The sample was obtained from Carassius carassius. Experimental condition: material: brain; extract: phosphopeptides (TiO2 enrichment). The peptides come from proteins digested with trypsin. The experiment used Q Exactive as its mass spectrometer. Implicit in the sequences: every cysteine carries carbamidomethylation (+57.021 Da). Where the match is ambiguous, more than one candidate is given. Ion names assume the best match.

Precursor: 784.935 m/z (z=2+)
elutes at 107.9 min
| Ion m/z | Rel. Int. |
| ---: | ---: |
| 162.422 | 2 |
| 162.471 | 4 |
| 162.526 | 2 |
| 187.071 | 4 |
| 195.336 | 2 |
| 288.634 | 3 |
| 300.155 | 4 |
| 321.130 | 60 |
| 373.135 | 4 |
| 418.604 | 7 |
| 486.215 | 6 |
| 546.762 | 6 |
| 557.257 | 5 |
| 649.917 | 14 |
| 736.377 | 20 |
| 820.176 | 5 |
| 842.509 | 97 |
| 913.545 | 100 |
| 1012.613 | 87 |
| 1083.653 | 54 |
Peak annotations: 842.51 (y8), 913.55 (y9 +A), 1012.61 (y10 +V), 1083.65 (y11 +A), 187.07 (b2 +GE), 373.14 (b4 +AD), 486.22 (b5 +L), 557.26 (b6 +A), 300.16 (ADL internal)
Best hit: GEADLAVAPLTLTAAR
Confidence: 90%
Order not shown by the fragments: G1-E2, A3-D4, P9-R16